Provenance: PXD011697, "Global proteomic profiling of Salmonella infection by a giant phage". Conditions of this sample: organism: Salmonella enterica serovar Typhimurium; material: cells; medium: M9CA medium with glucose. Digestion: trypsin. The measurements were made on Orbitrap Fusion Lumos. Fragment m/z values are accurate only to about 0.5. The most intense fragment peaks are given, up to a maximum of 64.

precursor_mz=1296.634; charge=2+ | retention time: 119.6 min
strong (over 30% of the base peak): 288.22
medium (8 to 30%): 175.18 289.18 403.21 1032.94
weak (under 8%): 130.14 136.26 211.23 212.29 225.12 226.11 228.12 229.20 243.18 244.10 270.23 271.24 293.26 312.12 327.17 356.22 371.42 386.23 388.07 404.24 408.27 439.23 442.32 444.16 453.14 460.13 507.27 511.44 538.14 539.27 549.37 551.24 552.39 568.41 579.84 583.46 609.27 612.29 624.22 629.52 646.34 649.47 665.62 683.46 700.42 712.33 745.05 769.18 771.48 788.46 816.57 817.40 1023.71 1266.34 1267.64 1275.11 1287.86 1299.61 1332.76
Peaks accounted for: 175.18 -> y_1, 270.23 -> y_2-H2O, 271.24 -> y_2-NH3, 288.22 -> y_2, 403.21 -> y_3, 404.24 -> y_3 13C, 551.24 -> b_6
Best match: ATGIADTVLFGPEPEFFLFDDIR with a sodium ion in place of a proton (+21.982 Da); the site is not settled
How sure: about even
Other possibilities: none in contention
Observed mass: 2591.253 Da